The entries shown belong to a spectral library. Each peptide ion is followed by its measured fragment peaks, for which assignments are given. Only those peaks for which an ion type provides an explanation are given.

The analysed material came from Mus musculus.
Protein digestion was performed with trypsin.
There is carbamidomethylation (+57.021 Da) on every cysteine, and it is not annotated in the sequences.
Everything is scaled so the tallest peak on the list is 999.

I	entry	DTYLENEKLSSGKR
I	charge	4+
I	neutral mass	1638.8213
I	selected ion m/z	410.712
    102.055 = 87 imm(E)
    136.076 = 999 imm(Y)
    175.119 = 227 y_1
    189.087 = 383 a_2
    199.071 = 61 b_2-H2O
    215.138 = 128 int(LE-CO)
    217.082 = 128 b_2
    226.081 = 50 int(EN-H2O)
    243.133 = 63 int(LE)
    244.091 = 46 int(EN)
    249.159 = 304 int(YL-CO)
    277.155 = 73 int(YL)
    360.235 = 47 y_3
    388.241 = 79 y_7++
    420.901 = 89 y_11+++
    443.757 = 51 y_8-H2O++
    447.267 = 97 y_4
    452.765 = 38 y_8++
    501.270 = 45 y_9-NH3++
    509.784 = 238 y_9++
    534.300 = 313 y_5
    565.301 = 240 y_10-H2O++
    574.305 = 394 y_10++
    630.849 = 238 y_11++
    647.383 = 240 y_6
    775.481 = 95 y_7
Probability correct: 0.99

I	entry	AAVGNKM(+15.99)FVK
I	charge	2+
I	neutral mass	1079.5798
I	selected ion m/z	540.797
    104.053 = 72 imm(M)
    115.087 = 283 a_2
    120.081 = 87 imm(F)
    129.102 = 999 y_1-H2O
    130.087 = 343 y_1-NH3
    143.082 = 276 b_2
    147.113 = 657 y_1
    228.169 = 82 y_2-H2O
    246.181 = 609 y_2
    388.228 = 68 y_7-CH4SO++
    393.248 = 74 y_3
    394.179 = 519 int(M(+15.99)FV)
    420.226 = 191 y_7++
    437.760 = 203 y_8-CH4SO++
    469.759 = 268 y_8++
    473.276 = 73 y_9-CH4SO++
    476.287 = 729 y_4-CH4SO
    505.276 = 106 y_9++
    508.799 = 279 p-CH4SO++
    775.443 = 278 y_7-CH4SO
    835.409 = 90 b_8
    839.443 = 323 y_7
    874.508 = 142 y_8-CH4SO
    938.512 = 133 y_8
Probability correct: 0.99

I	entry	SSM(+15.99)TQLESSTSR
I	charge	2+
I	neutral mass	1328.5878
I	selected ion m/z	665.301
    101.071 = 40 imm(Q)
    147.076 = 68 a_2
    158.092 = 54 y_1-NH3
    175.071 = 78 b_2
    175.119 = 268 y_1
    221.095 = 45 int(M(+15.99)T-CO)
    231.080 = 50 int(M(+15.99)T-H2O)
    235.073 = 39 int(SM(+15.99))
    249.089 = 84 int(M(+15.99)T)
    262.150 = 59 y_2
    304.095 = 106 b_3-H2O
    322.106 = 188 b_3
    359.139 = 41 int(M(+15.99)TQ-H2O)
    363.198 = 78 y_3
    377.149 = 86 int(M(+15.99)TQ)
    405.142 = 139 b_4-H2O
    423.155 = 110 b_4
    450.230 = 150 y_4
    533.203 = 93 b_5-H2O
    537.263 = 741 y_5
    546.271 = 52 y_10-CH4SO++
    551.215 = 55 b_5
    569.260 = 124 y_10-H2O++
    578.266 = 40 y_10++
    612.785 = 38 y_11-H2O++
    646.284 = 57 b_6-H2O
    648.294 = 88 y_6-H2O
    656.294 = 52 p-H2O++
    761.381 = 41 y_7-H2O
    779.388 = 999 y_7
    889.435 = 85 y_8-H2O
    890.422 = 113 y_8-NH3
    907.447 = 496 y_8
    990.484 = 86 y_9-H2O
    1008.500 = 747 y_9
Probability correct: 0.99

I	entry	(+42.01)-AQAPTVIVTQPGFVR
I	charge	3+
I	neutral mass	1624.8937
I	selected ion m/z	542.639
    101.071 = 363 imm(Q)
    114.055 = 306 b_1
    120.081 = 40 imm(F)
    169.097 = 36 int(AP)
    171.113 = 56 int(PT-CO)
    175.119 = 117 y_1
    181.097 = 143 int(PT-H2O)
    183.113 = 38 int(TV-H2O)
    185.163 = 34 int(VI-CO)
    199.108 = 112 int(PT)
    200.102 = 33 int(QA)
    201.123 = 58 int(TV)
    212.103 = 38 int(TQ-H2O)
    213.159 = 38 int(VI)
    214.119 = 77 a_2
    230.113 = 66 int(TQ)
    242.113 = 719 b_2
    252.134 = 38 int(APT-H2O)
    270.143 = 52 int(APT)
    274.186 = 39 y_2
    280.164 = 155 int(PTV-H2O)
    288.168 = 125 y_5++
    298.176 = 220 int(PTV)
    313.150 = 215 b_3
    369.211 = 47 int(APTV)
    411.260 = 156 int(PTVI)
    421.258 = 32 y_3
    478.275 = 103 y_4
    493.239 = 85 b_5-H2O
    510.329 = 36 int(PTVIV)
    558.301 = 105 y_5-NH3
    575.329 = 999 y_5
    592.311 = 165 b_6-H2O
    686.362 = 61 y_6-NH3
    703.387 = 105 y_6
    804.435 = 405 y_7
    885.486 = 34 y_8-H2O
    903.504 = 255 y_8
    1016.587 = 190 y_9
    1115.658 = 74 y_10
    1216.700 = 41 y_11
Probability correct: 0.99

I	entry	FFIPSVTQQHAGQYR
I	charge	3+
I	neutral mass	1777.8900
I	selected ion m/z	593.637
    101.071 = 131 imm(Q)
    110.072 = 239 imm(H)
    120.081 = 999 imm(F)
    129.065 = 71 int(AG)
    136.076 = 445 imm(Y)
    157.096 = 90 int(PS-CO)
    167.081 = 114 int(PS-H2O)
    173.128 = 88 int(VT-CO)
    175.119 = 243 y_1
    185.092 = 154 int(PS)
    201.123 = 327 int(VT)
    266.150 = 114 int(PSV-H2O)
    267.149 = 951 a_2
    284.159 = 78 int(PSV)
    295.143 = 681 b_2
    457.895 = 183 y_12+++
    523.261 = 199 y_4
    544.762 = 189 y_9++
    637.815 = 242 y_11++
    677.336 = 66 y_12-H2O++
    677.829 = 92 y_12-NH3++
    686.340 = 920 y_12++
    731.356 = 277 y_6
    742.878 = 92 y_13++
    859.411 = 196 y_7
    987.470 = 155 y_8
    1088.521 = 217 y_9
    1274.616 = 70 y_11
Probability correct: 0.99